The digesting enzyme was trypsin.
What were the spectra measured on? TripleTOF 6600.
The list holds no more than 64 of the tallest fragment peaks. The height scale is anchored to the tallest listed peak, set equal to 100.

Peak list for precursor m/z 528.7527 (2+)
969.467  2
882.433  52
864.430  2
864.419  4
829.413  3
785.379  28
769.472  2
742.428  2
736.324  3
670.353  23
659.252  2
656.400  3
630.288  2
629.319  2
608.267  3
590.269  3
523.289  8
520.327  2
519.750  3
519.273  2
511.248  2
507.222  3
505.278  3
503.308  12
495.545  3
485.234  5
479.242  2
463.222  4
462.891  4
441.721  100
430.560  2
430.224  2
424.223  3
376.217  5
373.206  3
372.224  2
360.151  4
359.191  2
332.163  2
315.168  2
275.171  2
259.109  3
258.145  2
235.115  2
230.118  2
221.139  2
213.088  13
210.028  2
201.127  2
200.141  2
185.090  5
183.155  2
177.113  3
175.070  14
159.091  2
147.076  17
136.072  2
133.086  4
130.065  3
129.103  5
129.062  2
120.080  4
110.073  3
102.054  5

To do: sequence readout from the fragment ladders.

Precursor m/z = 528.7527, charge = 2+, neutral mass = 1055.491 Da.

y fragments, read from the C-terminus, starting with one water and one proton (19.018):
y2 275.171: +256.153 = a gap, perhaps K + Q
y3 376.217: +101.046 = T
y4 523.289: +147.072 = F
y5 670.353: +147.064 = F
y6 785.379: +115.026 = D
y7 882.433: +97.054 = P
y8 969.467: +87.034 = S
The last y ion falls 87.03 short of MH+, which corresponds to S

Partial sequence: SSPDFFT[256.153].

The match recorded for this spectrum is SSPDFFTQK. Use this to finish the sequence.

256.153 = QK (calculated 256.154)
The whole peptide comes to 1055.492 Da, against 1055.491 measured.

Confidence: 0.99
Identified fragments: 275.17 is y2+; 376.22 is y3+; 523.29 is y4+; 670.35 is y5+; 785.38 is y6+; 882.43 is y7+; 441.72 is y7++; 969.47 is y8+; 485.23 is y8++; 175.07 is b2+; 129.10 is y1-H2O+; 258.15 is y2-NH3+; 359.19 is y3-NH3+; 505.28 is y4-H2O+; 864.43 is y7-H2O+; 147.08 is a2+; 519.75 is parent-H2O++; 185.09 is internal SP; 213.09 is internal PD; 360.15 is internal PDF; 507.22 is internal PDFF; 608.27 is internal PDFFT; 736.32 is internal PDFFTQ; 120.08 is Imm-F